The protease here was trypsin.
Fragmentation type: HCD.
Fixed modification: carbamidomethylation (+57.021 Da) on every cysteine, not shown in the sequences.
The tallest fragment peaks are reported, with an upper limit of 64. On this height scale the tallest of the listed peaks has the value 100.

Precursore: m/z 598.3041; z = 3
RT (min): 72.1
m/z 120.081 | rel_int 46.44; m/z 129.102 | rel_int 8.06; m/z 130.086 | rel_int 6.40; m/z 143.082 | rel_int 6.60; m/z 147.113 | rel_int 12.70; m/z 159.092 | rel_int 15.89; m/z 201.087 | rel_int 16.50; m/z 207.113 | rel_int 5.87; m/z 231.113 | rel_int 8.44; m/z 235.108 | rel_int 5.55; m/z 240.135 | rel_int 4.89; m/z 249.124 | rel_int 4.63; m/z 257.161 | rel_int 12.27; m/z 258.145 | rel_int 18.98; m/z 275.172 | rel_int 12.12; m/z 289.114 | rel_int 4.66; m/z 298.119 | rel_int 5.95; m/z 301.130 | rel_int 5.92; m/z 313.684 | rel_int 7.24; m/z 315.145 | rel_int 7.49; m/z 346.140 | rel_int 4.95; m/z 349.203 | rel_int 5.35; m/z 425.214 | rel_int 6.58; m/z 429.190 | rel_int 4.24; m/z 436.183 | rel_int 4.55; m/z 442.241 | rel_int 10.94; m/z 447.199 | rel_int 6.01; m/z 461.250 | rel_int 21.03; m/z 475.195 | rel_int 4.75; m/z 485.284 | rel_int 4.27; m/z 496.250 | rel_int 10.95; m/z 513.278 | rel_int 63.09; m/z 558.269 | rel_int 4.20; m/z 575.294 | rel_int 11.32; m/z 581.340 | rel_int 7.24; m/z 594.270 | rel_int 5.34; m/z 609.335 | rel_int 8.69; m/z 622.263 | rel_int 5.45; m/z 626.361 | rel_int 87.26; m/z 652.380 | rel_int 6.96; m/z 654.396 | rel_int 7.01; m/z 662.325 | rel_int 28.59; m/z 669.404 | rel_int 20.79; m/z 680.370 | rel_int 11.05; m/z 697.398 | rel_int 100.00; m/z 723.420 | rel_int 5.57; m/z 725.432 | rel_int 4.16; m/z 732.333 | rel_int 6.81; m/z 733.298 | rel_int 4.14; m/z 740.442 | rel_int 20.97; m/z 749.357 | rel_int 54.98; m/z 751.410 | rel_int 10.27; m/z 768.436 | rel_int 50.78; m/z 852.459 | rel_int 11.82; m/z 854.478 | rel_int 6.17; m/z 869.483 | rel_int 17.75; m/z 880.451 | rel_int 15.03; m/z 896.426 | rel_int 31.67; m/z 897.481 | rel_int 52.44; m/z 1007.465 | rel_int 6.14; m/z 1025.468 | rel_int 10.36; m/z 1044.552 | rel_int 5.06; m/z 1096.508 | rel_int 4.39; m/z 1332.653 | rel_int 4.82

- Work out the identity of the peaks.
  147.113 = y1 +K, 275.172 = y2 +Q, 461.250 = y3 +W, 575.294 = y4 +N, 662.325 = y5 +S, 749.357 = y6 +S, 896.426 = y7 +F, 1025.468 = y8 +E, 1096.508 = y9 +A, 442.241 = b3 +[+43.0058]-RLE, 513.278 = b4 +A, 626.361 = b5 +L, 313.684 = b5^2+, 697.398 = b6 +A, 349.203 = b6^2+, 768.436 = b7 +A, 897.481 = b8 +E, 1044.552 = b9 +F, 1332.653 = b12 +SSN, 129.102 = y1-18, 130.086 = y1-17, 257.161 = y2-18, 258.145 = y2-17, 558.269 = y4-17, 732.333 = y6-17, 1007.465 = y8-18, 425.214 = b3-17, 496.250 = b4-17, 609.335 = b5-17, 680.370 = b6-17, 751.410 = b7-17, 880.451 = b8-17, 485.284 = a4, 669.404 = a6, 740.442 = a7, 869.483 = a8, 143.082 = AA internal, 201.087 = EA internal, 207.113 = FS-28 internal, 235.108 = FS internal, 289.114 = SSN internal, 301.130 = NW internal, 315.145 = WQ internal, 429.190 = NWQ internal, 436.183 = FSSN internal, 475.195 = SSNW internal, 120.081 = imm(F), 159.092 = imm(W)

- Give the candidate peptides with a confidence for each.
  - [+43.0058]-RLEALAAEFSSNWQK [99%]

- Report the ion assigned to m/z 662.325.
  The peak at m/z 662.325 is the ion y5, which here means the last 5 residues (SNWQK), charge 1+.